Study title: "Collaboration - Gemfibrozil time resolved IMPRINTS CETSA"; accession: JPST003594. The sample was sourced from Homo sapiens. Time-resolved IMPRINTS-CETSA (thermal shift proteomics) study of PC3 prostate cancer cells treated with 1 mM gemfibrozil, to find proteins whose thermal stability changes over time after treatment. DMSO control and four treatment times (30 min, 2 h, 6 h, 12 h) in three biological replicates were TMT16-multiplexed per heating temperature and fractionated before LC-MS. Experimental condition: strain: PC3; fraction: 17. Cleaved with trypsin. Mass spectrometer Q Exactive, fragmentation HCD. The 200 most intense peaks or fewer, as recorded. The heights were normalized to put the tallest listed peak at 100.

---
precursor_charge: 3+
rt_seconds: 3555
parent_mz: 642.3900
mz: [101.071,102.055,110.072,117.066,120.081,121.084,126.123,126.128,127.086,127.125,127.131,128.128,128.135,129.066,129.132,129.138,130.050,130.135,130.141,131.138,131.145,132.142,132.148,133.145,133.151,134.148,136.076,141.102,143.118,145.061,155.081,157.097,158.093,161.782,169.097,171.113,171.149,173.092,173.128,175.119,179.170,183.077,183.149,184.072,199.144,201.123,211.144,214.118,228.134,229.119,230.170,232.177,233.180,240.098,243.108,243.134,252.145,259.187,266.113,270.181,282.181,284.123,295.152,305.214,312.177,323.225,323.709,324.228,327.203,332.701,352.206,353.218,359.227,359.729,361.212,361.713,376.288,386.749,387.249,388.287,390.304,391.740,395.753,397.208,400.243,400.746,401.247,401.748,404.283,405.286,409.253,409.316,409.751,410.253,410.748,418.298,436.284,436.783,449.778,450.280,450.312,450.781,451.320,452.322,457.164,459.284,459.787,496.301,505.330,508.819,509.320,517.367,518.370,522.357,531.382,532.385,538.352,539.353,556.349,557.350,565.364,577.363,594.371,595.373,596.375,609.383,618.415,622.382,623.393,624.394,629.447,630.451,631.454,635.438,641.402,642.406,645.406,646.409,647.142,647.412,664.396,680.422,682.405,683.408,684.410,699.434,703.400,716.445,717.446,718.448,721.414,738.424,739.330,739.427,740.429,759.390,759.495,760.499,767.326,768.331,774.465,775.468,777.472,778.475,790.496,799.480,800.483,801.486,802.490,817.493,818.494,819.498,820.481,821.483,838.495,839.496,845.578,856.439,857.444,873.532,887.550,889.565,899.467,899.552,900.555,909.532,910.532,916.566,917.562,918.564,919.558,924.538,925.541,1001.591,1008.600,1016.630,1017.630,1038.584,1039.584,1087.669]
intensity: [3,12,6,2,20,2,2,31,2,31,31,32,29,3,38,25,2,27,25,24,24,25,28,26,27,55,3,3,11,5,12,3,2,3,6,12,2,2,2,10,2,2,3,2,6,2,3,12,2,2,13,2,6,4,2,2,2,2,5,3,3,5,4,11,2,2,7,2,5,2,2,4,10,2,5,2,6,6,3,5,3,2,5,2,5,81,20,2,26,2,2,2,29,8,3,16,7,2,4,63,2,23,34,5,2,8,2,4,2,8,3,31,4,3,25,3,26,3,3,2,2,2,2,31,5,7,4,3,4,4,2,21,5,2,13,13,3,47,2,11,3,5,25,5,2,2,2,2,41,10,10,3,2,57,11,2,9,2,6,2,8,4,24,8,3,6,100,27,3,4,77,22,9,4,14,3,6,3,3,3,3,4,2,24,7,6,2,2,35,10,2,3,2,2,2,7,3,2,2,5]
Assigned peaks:
451.32  y1
538.35  y2
595.37  y3
682.41  y4
739.43  y5
838.50  y6
909.53  y7
1008.60  y8
404.28  b1
517.37  b2
646.41  b3
717.45  b4
818.49  b5
917.56  b6
1016.63  b7
1087.67  b8
577.36  y3-H2O
664.40  y4-H2O
332.70  y4-H2O^2
721.41  y5-H2O
361.21  y5-H2O^2
820.48  y6-H2O
410.75  y6-H2O^2
699.43  b4-H2O
800.48  b5-H2O
899.55  b6-H2O
376.29  a1
618.42  a3
790.50  a5
889.57  a6
117.07  internal GS-CO
143.12  internal VA-CO
145.06  internal GS
155.08  internal AT-H2O
157.10  internal VG
171.11  internal VA
171.15  internal VV-CO
173.09  internal AT
173.13  internal TV-CO
199.14  internal VV
201.12  internal TV
228.13  internal AVG
243.13  internal LQ[Deamidated]
270.18  internal VVA
327.20  internal VAVG
305.21  cleaved tag
126.12  tag reporter
126.13  tag reporter
127.13  tag reporter
127.13  tag reporter
128.13  tag reporter
128.14  tag reporter
129.13  tag reporter
129.14  tag reporter
130.14  tag reporter
130.14  tag reporter
131.14  tag reporter
131.15  tag reporter
132.14  tag reporter
132.15  tag reporter
133.15  tag reporter
133.15  tag reporter
134.15  tag reporter
361.71  y5-H2O^2 isotope
405.29  b1 isotope
452.32  y1 isotope
518.37  b2 isotope
539.35  y2 isotope
596.38  y3 isotope
647.41  b3 isotope
683.41  y4 isotope
684.41  y4 2nd isotope
718.45  b4 isotope
740.43  y5 isotope
801.49  b5-H2O isotope
802.49  b5-H2O 2nd isotope
819.50  b5 isotope
821.48  y6-H2O isotope
839.50  y6 isotope
900.56  b6-H2O isotope
910.53  y7 isotope
918.56  b6 isotope
1017.63  b7 isotope
ID: [TMTpro]-VLQ[Deamidated]ATVVAVGSGSK[TMTpro]
Confidence in the match: 0.99
PTMs: a TMTpro tag on the N-terminus, deamidation on Q3 and a TMTpro tag on K14 | Mass error: -0.4 ppm | Share of listed intensity explained: 64% | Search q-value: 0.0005 | Protein: 10 kDa heat shock protein, mitochondrial (HSPE1, P61604) | Precursor neutral mass: 1924.148 Da | Order not fixed by the main ion series: none